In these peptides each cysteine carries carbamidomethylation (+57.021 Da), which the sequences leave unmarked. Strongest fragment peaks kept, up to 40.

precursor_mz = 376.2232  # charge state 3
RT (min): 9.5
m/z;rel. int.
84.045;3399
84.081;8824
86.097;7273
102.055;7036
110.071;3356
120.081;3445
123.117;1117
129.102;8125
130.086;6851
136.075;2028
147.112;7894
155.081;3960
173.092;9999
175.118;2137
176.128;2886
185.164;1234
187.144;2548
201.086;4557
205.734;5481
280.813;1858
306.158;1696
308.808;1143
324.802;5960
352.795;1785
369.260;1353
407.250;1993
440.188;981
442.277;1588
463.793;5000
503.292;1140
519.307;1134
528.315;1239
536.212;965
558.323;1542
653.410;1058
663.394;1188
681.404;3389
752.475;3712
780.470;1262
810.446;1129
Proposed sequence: AELVRPGASVK
Match confidence: 99%
Modifications: none
Formula: C49H87N15O15
Error: -2.5 ppm
Matched intensity: 57%
Bonds covered: 5 of 10
Precursor neutral mass: 1125.648 Da
Residues whose order the peaks leave open: V4-R5, P6-V10
Matched peaks:
84.05 → E-18 immonium
84.08 → K-17 immonium
86.10 → L/I immonium
102.06 → E immonium
129.10 → y1-18
130.09 → y1-17
147.11 → y1
173.09 → a2
201.09 → b2
369.26 → internal-LVR
407.25 → y8^2
463.79 → y9^2
519.31 → y10-18^2
528.32 → y10^2
558.32 → y6

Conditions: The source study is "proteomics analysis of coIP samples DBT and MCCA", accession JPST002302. The origin of the sample is Mus musculus. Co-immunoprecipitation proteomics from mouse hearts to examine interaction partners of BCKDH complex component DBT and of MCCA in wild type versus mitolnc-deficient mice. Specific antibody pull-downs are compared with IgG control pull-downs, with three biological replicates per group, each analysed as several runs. Experimental condition: treatment: IgG control pull-down. The proteins were cleaved with trypsin. These are HCD spectra acquired on Q Exactive.